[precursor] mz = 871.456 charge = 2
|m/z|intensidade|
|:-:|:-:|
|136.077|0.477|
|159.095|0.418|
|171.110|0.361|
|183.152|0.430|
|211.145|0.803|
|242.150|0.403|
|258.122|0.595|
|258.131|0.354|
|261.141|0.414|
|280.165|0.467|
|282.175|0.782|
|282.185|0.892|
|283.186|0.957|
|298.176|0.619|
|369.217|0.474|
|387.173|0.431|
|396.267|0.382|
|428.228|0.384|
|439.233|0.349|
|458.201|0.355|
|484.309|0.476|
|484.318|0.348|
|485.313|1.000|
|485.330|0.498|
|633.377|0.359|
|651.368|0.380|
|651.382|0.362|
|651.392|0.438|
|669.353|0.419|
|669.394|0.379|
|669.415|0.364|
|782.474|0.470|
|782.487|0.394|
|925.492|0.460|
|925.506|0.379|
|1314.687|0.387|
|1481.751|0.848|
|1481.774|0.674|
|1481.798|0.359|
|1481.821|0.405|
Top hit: AVAWEAGKPLSIEEIE
Assignment confidence: fairly confident
Alternatives: nothing close
Modifications: none
Calculated mass: 1740.8934 Da
Share of listed intensity explained: 13%
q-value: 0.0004
Matched peaks: 1481.774 (b14), 261.141 (y2), 242.150 (b3), 1314.687 (y12), 428.228 (b4), 171.110 (b2)

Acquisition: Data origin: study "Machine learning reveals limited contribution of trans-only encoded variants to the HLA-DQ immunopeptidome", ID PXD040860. Sample: Homo sapiens. The sample: run type: fraction series; strain: IHW09090; material: HLA-homozygous B lymphoblastoid cells; medium: RPMI with 15% fetal bovine serum and sodium pyruvate; extract: HLA-DQ-bound peptides (SPVL3 antibody affinity eluate); fraction: RP-HPLC fraction 23. There was no protease digestion in this experiment. Source instrument: TripleTOF 5600.